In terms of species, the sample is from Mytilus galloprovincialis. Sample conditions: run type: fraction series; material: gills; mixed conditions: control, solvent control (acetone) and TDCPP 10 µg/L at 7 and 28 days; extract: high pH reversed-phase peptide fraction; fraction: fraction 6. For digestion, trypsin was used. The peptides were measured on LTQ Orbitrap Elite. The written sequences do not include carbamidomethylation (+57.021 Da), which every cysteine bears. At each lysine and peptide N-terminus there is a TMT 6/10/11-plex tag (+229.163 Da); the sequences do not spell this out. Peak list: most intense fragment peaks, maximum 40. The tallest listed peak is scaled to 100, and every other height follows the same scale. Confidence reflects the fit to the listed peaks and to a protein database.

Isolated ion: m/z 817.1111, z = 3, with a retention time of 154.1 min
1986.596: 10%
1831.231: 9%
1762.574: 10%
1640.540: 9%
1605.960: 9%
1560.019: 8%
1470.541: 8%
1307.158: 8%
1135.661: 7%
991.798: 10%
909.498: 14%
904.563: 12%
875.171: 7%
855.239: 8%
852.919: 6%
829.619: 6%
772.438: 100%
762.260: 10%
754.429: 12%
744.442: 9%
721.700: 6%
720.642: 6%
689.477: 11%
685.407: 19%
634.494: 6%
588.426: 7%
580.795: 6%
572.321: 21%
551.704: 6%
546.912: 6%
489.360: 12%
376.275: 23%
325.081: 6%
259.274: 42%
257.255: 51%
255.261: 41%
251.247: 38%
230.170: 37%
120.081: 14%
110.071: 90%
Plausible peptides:
1. VGADLSHVFCTEGASTVIK	99%
Modifications: only the fixed ones
Elemental formula: C102[13C]8H179N25[15N]2O33S
Monoisotopic mass: 2448.3088 Da
Precursor mass error: +1.1 ppm
Bonds covered: 9 of 18
Protein: ATP-dependent (S)-NAD(P)H-hydrate dehydratase (MGAL_10B024099, A0A8B6GZX8)
Location: 85-103
Marked peaks:
1986.596: 10% [unassigned]
1831.231: 9% [unassigned]
1762.574: 10% [unassigned]
1640.540: 9% [unassigned]
1605.960: 9% [unassigned]
1560.019: 8% [unassigned]
1470.541: 8% [unassigned]
1307.158: 8% [unassigned]
1135.661: 7% [unassigned]
991.798: 10% [unassigned]
909.498: 14% [b7]
904.563: 12% [y7]
875.171: 7% [unassigned]
855.239: 8% [unassigned]
852.919: 6% [unassigned]
829.619: 6% [unassigned]
772.438: 100% [b6]
762.260: 10% [unassigned]
754.429: 12% [b6-H2O]
744.442: 9% [a6]
721.700: 6% [unassigned]
720.642: 6% [unassigned]
689.477: 11% [y4]
685.407: 19% [b5]
634.494: 6% [unassigned]
588.426: 7% [y3]
580.795: 6% [unassigned]
572.321: 21% [b4]
551.704: 6% [unassigned]
546.912: 6% [unassigned]
489.360: 12% [y2]
376.275: 23% [y1]
325.081: 6% [unassigned]
259.274: 42% [unassigned]
257.255: 51% [unassigned]
255.261: 41% [unassigned]
251.247: 38% [unassigned]
230.170: 37% [tag ion]
120.081: 14% [imm F]
110.071: 90% [imm H]